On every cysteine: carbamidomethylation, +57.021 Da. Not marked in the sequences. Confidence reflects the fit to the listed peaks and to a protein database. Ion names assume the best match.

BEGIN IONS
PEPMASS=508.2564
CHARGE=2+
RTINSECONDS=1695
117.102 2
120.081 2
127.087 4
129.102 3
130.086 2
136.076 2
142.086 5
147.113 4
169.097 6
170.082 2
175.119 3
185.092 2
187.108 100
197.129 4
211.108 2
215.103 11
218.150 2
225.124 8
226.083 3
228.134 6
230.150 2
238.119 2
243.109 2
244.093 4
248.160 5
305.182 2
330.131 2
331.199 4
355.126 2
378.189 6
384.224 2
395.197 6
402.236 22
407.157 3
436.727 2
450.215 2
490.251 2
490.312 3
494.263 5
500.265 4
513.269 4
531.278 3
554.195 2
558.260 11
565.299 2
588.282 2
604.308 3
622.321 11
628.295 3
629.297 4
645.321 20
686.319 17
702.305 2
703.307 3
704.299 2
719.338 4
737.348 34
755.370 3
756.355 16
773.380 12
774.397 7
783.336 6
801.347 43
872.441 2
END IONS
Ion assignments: 129.102 -> y1-H2O; 130.086 -> y1-NH3; 147.113 -> y1; 218.150 -> y2; 225.124 -> b2-H2O; 305.182 -> y3; 378.189 -> y7-H2O++; 384.224 -> y4-H2O; 402.236 -> y4; 436.727 -> y8++; 513.269 -> y5-H2O; 531.278 -> y5; 628.295 -> y6-NH3; 645.321 -> y6; 755.370 -> y7-H2O; 756.355 -> y7-NH3; 773.380 -> y7; 872.441 -> y8
Peptide: [Acetyl]-TVQNEPSAK
Confidence in the match: 99%
Calculated monoisotopic mass: 1014.4982 Da
Bond coverage: 8 of 8
Protein: Protein Rv2204c (Rv2204c, P9WMN5)
Species: Mycobacterium tuberculosis
Measured neutral mass: 1014.498 Da
Probable second peptide in the scan: DVDGAYM[Oxidation]TK, charge 2, m/z 508.22; its peaks: 215.103 -> b2; 248.160 -> y2; 330.131 -> b3; 395.197 -> y3; 558.260 -> y4; 629.297 -> y5; 686.319 -> y6; 801.347 -> y7

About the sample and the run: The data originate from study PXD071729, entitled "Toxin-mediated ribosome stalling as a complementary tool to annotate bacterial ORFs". Sample source (organism): Mycobacterium tuberculosis H37Rv. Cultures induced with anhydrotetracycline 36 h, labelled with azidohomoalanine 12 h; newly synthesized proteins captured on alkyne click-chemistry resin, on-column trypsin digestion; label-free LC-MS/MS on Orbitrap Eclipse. Proteolysis: trypsin. Measured on Orbitrap Eclipse.